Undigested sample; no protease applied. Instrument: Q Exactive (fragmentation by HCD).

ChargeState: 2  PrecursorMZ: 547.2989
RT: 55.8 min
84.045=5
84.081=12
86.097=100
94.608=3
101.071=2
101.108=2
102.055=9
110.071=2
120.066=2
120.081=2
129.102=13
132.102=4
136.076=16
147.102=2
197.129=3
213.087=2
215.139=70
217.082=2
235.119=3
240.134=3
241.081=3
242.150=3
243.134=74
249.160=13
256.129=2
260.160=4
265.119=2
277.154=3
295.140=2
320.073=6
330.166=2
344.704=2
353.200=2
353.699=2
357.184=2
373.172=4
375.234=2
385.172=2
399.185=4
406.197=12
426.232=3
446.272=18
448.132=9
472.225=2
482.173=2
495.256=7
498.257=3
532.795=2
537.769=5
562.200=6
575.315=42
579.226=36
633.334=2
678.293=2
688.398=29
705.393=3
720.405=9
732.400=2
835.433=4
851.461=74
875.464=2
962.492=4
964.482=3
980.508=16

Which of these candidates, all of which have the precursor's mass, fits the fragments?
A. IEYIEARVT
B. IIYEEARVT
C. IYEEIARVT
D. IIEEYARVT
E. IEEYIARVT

Chosen: A (IEYIEARVT). Matched b and y ions: 12 for A, 6 for B, 9 for C, 5 for D and 8 for E.

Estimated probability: 0.99
Fragment annotation:
84.045 → imm E-H2O
86.097 → imm L/I
102.055 → y(1)-H2O
120.066 → y(1)
136.076 → imm Y
215.139 → a(2)
243.134 → b(2)
249.160 → internal YI-CO
277.154 → internal YI
344.704 → y(6)^2
375.234 → y(3)
406.197 → b(3)
426.232 → y(7)^2
446.272 → y(4)
575.315 → y(5)
688.398 → y(6)
851.461 → y(7)
875.464 → b(7)
962.492 → y(8)-H2O
980.508 → y(8)